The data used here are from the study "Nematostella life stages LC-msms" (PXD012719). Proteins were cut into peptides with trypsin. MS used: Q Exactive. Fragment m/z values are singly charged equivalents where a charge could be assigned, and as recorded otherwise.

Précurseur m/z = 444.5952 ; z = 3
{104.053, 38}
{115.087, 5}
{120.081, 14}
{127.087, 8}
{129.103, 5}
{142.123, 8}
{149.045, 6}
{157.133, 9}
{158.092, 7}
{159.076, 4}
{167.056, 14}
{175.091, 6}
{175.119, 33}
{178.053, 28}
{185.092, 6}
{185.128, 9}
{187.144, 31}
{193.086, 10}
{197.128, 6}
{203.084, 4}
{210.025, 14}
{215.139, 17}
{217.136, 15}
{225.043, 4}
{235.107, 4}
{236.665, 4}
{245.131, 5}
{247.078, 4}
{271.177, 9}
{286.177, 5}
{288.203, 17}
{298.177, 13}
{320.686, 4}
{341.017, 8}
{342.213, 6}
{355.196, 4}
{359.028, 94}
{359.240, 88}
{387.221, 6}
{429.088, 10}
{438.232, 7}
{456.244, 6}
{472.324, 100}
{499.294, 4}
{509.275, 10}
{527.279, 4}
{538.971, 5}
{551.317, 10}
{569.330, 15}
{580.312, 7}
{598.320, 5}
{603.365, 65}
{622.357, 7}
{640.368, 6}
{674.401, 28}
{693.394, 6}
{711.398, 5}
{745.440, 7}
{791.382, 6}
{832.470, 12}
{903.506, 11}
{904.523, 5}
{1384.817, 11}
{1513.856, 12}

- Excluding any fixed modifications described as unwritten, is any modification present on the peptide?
  None.

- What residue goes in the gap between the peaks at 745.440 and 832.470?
  Observed difference: 87.030. Matching residue: serine (S). Residue mass: 87.032.

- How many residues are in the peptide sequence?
  The peptide is 13 residues long.

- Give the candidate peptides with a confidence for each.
  ITTLASAAMIALR
Estimated confidence: 0.99

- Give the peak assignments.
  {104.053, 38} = imm M
{115.087, 5} = none
{120.081, 14} = none
{127.087, 8} = none
{129.103, 5} = none
{142.123, 8} = none
{149.045, 6} = none
{157.133, 9} = internal LA-CO
{158.092, 7} = y1-NH3
{159.076, 4} = internal AS
{167.056, 14} = none
{175.091, 6} = internal AM-CO
{175.119, 33} = y1
{178.053, 28} = none
{185.092, 6} = none
{185.128, 9} = internal LA
{187.144, 31} = a2
{193.086, 10} = none
{197.128, 6} = b2-H2O
{203.084, 4} = internal AM
{210.025, 14} = none
{215.139, 17} = b2
{217.136, 15} = internal MI-CO
{225.043, 4} = none
{235.107, 4} = none
{236.665, 4} = y4²⁺
{245.131, 5} = internal MI
{247.078, 4} = none
{271.177, 9} = y2-NH3
{286.177, 5} = internal TLA
{288.203, 17} = y2
{298.177, 13} = b3-H2O
{320.686, 4} = none
{341.017, 8} = none
{342.213, 6} = y3-NH3
{355.196, 4} = none
{359.028, 94} = none
{359.240, 88} = y3
{387.221, 6} = internal TTLA
{429.088, 10} = none
{438.232, 7} = none
{456.244, 6} = none
{472.324, 100} = y4
{499.294, 4} = none
{509.275, 10} = none
{527.279, 4} = none
{538.971, 5} = none
{551.317, 10} = none
{569.330, 15} = b6-H2O
{580.312, 7} = none
{598.320, 5} = none
{603.365, 65} = y5
{622.357, 7} = none
{640.368, 6} = b7-H2O
{674.401, 28} = y6
{693.394, 6} = none
{711.398, 5} = b8-H2O
{745.440, 7} = y7
{791.382, 6} = none
{832.470, 12} = y8
{903.506, 11} = y9
{904.523, 5} = none
{1384.817, 11} = none
{1513.856, 12} = none

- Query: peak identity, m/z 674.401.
  At m/z 674.401 the ion is y6, which denotes the last 6 residues (AMIALR), charge 1+.